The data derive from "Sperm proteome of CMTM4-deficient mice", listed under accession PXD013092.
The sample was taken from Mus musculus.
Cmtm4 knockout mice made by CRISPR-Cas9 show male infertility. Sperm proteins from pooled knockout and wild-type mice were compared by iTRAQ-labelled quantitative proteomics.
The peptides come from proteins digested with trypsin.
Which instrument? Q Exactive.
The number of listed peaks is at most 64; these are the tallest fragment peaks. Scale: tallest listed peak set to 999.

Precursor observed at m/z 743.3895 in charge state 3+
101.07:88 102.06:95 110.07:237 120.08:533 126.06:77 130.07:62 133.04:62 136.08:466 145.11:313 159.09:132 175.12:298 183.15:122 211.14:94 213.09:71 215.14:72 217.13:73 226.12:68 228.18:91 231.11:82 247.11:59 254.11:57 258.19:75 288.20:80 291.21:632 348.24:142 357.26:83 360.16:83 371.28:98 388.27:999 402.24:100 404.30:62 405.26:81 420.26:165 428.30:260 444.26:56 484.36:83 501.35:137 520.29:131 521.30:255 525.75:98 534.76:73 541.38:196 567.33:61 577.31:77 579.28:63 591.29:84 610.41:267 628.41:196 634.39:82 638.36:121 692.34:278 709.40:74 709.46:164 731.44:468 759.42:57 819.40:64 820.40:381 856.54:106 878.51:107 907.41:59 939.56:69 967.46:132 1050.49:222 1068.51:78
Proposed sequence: [iTRAQ4plex]-FLDGDQFTLADC[Carbamidomethyl]SLLPK[iTRAQ4plex]
P(correct): 99%
Molecular formula: C95[13C]6H158N22[15N]2O30S; Calculated monoisotopic mass: 2227.1438 Da; Explained intensity: 40%; Backbone bonds with an ion: 10 of 16; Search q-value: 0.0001; From protein: Chloride intracellular channel protein 3 (Clic3, Q9D7P7); Protein positions: 164-180; Protein's organism: Mus musculus; Order taken from the database: F1-L2, L9-L14
Annotated peaks:
y1 +K[iTRAQ4plex] 291.21
y2 +P 388.27
y3 +L 501.35
b2 +[iTRAQ4plex]-FL 405.26
b3 +D 520.29
b4 +G 577.31
b5 +D 692.34
b6 +Q 820.40
b7 +F 967.46
b8 +T 1068.51
b8-H2O 1050.49
imm. Q 101.07
imm. F 120.08
imm. C(cam) 133.04
tag ion 145.11